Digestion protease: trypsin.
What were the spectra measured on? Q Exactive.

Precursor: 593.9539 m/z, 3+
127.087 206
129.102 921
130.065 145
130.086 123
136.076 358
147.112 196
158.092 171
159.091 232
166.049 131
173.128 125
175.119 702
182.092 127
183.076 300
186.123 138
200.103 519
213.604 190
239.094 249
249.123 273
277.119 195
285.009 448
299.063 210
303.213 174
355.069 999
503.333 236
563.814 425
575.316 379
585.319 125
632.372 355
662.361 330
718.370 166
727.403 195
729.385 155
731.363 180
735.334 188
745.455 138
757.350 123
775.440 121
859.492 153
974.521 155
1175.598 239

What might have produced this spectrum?
AQFEESNDNIESLKR (very strong, 99%)

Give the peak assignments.
158.092 = y_1-NH3, 175.119 = y_1, 182.092 = b_2-H2O, 183.076 = b_2-NH3, 200.103 = b_2, 303.213 = y_2, 503.333 = y_4, 632.372 = y_5, 745.455 = y_6, 859.492 = y_7, 974.521 = y_8, 1175.598 = y_10